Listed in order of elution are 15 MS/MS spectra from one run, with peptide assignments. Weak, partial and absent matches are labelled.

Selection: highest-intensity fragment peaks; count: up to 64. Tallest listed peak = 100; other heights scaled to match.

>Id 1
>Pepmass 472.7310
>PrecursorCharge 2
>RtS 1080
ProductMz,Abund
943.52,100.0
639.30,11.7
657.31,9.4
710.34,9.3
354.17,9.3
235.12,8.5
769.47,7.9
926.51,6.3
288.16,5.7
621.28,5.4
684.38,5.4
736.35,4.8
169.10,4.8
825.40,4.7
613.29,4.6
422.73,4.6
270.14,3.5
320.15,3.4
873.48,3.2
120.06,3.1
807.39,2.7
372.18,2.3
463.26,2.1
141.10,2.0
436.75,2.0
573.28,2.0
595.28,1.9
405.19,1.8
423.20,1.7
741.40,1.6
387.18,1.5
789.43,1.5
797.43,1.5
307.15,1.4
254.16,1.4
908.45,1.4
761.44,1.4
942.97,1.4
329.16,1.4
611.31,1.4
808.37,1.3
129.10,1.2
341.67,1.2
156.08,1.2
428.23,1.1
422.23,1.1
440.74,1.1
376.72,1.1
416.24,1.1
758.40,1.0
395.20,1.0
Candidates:
* HPHPSTPAT - 85%
* something else - 15%
Assignments: 639.30 b6-H2O | 657.31 b6 | 710.34 y7 | 354.17 b3-H2O | 235.12 b2 | 288.16 y3 | 736.35 b7-H2O | 825.40 b8 | 270.14 y3-H2O | 320.15 b6-H2O++ | 120.06 y1 | 807.39 y8 | 372.18 b3 | 573.28 y6 | 423.20 internal HPST | 329.16 b6++ | 395.20 y8-H2O++

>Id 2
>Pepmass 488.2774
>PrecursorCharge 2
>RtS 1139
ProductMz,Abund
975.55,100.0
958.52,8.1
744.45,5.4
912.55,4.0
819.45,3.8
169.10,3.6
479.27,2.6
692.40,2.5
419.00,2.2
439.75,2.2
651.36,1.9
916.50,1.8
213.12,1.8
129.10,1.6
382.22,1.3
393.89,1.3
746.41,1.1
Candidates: none found

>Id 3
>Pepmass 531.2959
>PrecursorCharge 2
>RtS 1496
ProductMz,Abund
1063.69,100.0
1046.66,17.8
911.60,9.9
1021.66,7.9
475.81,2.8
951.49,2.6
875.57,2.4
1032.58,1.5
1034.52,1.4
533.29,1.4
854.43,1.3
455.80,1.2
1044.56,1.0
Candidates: unidentified

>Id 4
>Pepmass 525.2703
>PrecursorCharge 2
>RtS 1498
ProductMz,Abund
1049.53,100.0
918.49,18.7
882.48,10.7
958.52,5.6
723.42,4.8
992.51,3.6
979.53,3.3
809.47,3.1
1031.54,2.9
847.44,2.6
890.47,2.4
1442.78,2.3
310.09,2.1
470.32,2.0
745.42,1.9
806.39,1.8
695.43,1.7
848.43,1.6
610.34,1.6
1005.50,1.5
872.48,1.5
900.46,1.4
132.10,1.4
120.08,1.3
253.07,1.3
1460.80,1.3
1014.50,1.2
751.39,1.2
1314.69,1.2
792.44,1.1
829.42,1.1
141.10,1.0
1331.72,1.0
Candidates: none found

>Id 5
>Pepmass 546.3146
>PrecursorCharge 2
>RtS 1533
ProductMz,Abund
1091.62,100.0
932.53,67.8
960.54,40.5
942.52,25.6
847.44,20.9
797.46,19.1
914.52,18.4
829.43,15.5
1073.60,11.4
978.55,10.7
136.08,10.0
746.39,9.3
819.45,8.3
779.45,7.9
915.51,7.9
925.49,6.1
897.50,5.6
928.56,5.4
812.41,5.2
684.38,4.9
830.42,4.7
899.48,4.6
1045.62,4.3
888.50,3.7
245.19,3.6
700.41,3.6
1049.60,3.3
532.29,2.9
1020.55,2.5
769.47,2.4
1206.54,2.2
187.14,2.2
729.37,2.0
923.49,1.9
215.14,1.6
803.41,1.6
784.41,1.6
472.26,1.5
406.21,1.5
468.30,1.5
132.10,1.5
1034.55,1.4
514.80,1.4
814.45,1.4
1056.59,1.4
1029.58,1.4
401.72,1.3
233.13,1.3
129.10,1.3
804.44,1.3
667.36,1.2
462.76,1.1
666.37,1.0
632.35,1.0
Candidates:
* YPRKSNTLL - 95%
Assignments: 1091.62 precursor | 942.52 b8-H2O | 847.44 b7 | 829.43 b7-H2O | 136.08 imm. Y | 746.39 b6 | 819.45 a7 | 928.56 y8 | 684.38 internal PRKSNT | 830.42 b7-NH3 | 245.19 y2 | 729.37 b6-NH3 | 132.10 y1 | 233.13 a2 | 632.35 b5

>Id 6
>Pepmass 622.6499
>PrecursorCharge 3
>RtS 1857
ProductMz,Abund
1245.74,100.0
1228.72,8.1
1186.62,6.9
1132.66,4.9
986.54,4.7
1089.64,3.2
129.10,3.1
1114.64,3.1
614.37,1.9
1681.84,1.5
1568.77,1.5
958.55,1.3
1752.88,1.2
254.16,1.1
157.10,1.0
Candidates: not identified

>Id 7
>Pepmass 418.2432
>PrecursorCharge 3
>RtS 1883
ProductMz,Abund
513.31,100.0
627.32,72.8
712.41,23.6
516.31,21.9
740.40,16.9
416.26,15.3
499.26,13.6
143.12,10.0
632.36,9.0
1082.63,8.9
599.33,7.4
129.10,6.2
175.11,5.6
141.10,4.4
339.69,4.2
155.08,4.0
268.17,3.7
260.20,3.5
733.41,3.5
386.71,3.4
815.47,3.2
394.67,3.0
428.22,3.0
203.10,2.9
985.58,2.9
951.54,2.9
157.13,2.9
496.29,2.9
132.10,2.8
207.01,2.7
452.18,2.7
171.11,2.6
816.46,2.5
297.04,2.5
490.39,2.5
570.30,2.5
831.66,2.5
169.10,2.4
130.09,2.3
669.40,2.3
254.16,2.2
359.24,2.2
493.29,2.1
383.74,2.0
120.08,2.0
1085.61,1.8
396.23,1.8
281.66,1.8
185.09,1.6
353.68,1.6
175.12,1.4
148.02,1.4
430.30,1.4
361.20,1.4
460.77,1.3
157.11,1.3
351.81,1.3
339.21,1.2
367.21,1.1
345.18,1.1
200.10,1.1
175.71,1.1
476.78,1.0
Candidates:
* REAAAAGLPGLAR - 98%
Assignments: 513.31 y5 | 627.32 b7 | 712.41 a8 | 740.40 b8 | 416.26 y4 | 499.26 b5 | 143.12 internal GL-CO | 599.33 a7 | 155.08 internal PG | 268.17 internal GLP | 428.22 b4 | 496.29 y5-NH3 | 171.11 internal GL | 570.30 b6 | 359.24 y3 | 175.12 y1 | 157.11 y1-H2O | 339.21 internal AGLP

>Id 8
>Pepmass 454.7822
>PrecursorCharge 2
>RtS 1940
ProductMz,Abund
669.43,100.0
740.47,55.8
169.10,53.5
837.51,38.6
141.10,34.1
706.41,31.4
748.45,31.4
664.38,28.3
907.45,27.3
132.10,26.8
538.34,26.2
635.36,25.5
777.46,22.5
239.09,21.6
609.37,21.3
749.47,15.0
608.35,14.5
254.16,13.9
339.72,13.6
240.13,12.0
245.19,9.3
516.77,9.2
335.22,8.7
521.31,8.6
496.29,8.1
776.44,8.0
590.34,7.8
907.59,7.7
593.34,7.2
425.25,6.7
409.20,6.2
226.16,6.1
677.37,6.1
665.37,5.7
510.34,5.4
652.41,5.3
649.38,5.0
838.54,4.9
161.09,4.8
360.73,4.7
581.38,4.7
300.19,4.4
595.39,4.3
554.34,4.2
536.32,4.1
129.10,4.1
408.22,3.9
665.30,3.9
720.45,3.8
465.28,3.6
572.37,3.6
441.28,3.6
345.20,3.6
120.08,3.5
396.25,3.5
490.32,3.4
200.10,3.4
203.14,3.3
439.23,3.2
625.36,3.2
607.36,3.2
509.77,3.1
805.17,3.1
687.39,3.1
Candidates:
* KPALAQPAL - 20%
* APPLRELI - 20%
* something else - 60%
Assignments, taking the likeliest candidate: 706.41 b7 | 132.10 y1 | 777.46 b8 | 609.37 b6 | 749.47 a8 | 226.16 b2 | 581.38 a6 | 300.19 y3 | 345.20 b7-NH3++ | 203.14 y2

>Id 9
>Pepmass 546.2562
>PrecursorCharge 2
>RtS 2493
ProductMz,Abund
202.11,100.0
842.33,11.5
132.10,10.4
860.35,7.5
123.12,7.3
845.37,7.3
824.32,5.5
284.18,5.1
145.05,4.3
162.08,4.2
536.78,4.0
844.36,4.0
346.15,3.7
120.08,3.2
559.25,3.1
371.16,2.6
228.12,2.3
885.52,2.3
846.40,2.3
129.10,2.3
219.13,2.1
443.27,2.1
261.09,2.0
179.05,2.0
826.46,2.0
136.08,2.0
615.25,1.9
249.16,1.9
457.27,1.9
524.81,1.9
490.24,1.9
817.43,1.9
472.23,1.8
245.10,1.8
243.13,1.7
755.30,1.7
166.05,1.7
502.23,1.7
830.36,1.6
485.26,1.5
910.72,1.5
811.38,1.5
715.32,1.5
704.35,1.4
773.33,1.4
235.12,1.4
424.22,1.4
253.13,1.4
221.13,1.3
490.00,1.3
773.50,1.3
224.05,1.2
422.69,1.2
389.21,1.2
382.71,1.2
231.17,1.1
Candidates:
* KPETCTGQDL - 40%
* something else - 60%
Assignments: 132.10 y1 | 845.37 b8 | 559.25 b5

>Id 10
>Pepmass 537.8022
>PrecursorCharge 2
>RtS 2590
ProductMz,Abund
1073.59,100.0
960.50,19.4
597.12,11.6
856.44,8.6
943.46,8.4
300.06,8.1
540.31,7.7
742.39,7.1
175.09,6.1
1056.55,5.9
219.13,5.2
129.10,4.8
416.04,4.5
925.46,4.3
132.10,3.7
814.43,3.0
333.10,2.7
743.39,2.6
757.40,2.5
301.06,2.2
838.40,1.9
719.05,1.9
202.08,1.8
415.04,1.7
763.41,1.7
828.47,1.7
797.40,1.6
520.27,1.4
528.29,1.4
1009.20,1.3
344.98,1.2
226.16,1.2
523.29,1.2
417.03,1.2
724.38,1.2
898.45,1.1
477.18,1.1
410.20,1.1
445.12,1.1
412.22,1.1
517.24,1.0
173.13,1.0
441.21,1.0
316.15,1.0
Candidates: unknown

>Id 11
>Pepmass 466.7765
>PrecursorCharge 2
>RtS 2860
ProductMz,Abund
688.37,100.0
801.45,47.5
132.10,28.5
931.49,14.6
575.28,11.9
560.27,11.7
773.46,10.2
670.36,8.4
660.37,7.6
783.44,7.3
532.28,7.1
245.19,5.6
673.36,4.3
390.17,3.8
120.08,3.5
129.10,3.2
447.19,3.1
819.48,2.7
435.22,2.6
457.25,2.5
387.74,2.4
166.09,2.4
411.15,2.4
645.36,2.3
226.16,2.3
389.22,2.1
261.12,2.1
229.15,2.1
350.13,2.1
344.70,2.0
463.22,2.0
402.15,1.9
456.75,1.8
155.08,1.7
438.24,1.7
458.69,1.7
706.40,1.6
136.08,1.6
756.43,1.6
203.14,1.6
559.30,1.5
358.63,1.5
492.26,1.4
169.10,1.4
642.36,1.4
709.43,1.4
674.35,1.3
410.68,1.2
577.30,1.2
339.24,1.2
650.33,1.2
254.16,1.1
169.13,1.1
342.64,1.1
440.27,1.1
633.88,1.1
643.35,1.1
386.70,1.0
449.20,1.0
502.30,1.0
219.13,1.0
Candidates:
* KPYEGLIL - 85%
* something else - 15%
Assignments: 688.37 b6 | 801.45 b7 | 132.10 y1 | 575.28 b5 | 560.27 internal PYEGL | 773.46 a7 | 670.36 b6-H2O | 660.37 a6 | 783.44 b7-H2O | 245.19 y2 | 673.36 internal PYEGLI | 390.17 internal PYE | 447.19 internal PYEG | 226.16 b2 | 389.22 b3 | 261.12 internal PY | 350.13 internal YEG | 463.22 internal YEGL | 136.08 imm. Y

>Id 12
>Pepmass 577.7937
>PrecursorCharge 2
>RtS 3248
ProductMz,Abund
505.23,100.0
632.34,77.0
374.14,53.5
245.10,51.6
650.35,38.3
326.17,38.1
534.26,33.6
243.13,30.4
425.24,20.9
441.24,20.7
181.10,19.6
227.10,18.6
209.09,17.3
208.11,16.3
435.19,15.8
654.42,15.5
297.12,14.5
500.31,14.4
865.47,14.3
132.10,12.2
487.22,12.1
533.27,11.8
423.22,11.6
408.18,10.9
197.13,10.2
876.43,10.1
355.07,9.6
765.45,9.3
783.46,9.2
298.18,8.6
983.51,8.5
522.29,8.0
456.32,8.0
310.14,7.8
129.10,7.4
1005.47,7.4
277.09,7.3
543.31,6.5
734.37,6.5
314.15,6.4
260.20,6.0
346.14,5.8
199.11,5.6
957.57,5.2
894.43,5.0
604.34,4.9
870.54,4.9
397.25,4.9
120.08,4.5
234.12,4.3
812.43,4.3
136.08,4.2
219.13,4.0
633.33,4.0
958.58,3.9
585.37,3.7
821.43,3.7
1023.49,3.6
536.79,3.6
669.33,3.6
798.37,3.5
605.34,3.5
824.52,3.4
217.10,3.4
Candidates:
* QPPEVVPM[+15.9949]EL - 90%
Assignments: 505.23 y4 | 632.34 b6-H2O | 374.14 internal PM[+15.9949]E | 245.10 internal PM[+15.9949] | 650.35 b6 | 326.17 internal PEV | 534.26 b5-NH3 | 243.13 y2-H2O | 425.24 internal PEVV | 441.24 y4-CH4SO | 227.10 internal PE | 209.09 b2-NH3 | 208.11 b2-H2O | 435.19 b4-NH3 | 865.47 y8-CH4SO | 132.10 y1 | 487.22 y4-H2O | 533.27 b5-H2O | 423.22 internal PPEV | 408.18 y3 | 197.13 internal VP | 876.43 b8-H2O | 522.29 internal PPEVV | 1005.47 b9-H2O | 277.09 internal M[+15.9949]E | 199.11 internal PE-CO | 894.43 b8 | 633.33 b6-NH3 | 669.33 internal PEVVPM[+15.9949] | 217.10 internal PM[+15.9949]-CO

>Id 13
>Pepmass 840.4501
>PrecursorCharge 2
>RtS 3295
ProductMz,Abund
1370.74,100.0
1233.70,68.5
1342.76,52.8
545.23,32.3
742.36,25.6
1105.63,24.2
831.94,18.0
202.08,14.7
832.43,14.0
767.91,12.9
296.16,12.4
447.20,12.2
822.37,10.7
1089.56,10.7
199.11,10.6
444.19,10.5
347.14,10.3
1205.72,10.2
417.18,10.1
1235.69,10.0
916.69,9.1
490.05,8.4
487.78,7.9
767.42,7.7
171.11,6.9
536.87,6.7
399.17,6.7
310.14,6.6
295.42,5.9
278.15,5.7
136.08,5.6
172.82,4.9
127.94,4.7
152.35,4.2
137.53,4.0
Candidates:
* [-17.0265]-QILIRQLQEQHYQ - 80%
* something else - 20%
Assignments: 1370.74 b11 | 1233.70 b10 | 1342.76 a11 | 1105.63 b9 | 831.94 precursor-NH3++ | 447.20 y3 | 767.42 b12++ | 310.14 y2 | 136.08 imm. Y

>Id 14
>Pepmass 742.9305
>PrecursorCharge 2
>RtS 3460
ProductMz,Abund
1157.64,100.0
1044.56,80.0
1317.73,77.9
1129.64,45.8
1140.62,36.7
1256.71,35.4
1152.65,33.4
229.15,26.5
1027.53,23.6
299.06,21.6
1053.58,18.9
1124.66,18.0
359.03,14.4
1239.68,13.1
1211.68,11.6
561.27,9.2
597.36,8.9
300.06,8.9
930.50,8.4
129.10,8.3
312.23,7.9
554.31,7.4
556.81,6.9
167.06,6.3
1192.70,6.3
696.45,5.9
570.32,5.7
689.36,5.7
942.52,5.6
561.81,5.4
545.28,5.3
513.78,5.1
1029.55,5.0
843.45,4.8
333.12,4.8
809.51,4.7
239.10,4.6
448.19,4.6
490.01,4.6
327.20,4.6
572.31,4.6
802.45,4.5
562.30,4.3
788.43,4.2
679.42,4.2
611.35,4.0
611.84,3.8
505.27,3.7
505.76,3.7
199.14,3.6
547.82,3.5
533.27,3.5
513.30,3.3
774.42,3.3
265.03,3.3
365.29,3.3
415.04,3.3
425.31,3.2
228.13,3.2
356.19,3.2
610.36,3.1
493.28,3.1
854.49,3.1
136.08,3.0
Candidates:
* ATQM[+15.9949]LKLQNLVIP - 98%
Assignments: 1157.64 b10 | 1044.56 b9 | 1129.64 a10 | 1140.62 b10-NH3 | 1256.71 b11 | 229.15 y2 | 1027.53 b9-NH3 | 1239.68 b11-NH3 | 561.27 b5 | 930.50 b8 | 1192.70 b11-CH4SO | 570.32 b10-H2O++ | 689.36 b6 | 513.78 b9-H2O++ | 448.19 b4 | 327.20 internal NLV | 802.45 b7 | 533.27 a5 | 228.13 internal NL | 356.19 internal LQN

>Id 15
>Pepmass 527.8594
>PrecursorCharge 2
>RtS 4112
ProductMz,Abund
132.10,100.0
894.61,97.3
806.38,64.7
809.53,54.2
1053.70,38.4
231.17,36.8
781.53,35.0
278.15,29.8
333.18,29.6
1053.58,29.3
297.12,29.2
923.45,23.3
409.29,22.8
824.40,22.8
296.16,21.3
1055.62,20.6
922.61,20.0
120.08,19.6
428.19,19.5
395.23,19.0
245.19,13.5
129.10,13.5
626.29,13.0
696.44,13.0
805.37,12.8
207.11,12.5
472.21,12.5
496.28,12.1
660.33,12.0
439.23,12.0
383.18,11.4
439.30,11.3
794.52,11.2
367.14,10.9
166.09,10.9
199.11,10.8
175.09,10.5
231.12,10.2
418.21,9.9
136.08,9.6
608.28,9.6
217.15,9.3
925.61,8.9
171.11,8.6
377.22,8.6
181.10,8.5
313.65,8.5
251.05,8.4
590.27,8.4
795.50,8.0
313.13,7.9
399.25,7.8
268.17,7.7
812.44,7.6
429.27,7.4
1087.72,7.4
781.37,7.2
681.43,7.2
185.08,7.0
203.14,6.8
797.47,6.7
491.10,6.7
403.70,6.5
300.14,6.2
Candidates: no peptide assigned

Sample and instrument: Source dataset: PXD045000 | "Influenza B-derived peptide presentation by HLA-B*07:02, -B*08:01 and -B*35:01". The material is from Homo sapiens. Recorded for this sample: strain: C1R.B*07:02; material: B-lymphoblastoid cells; genotype: transfected with HLA-B*07:02; treatment: uninfected; extract: HLA class I peptides immunopurified with W6/32 antibody; fraction: pool 4. Protease treatment was omitted before the peptides were measured. Acquired on Q Exactive.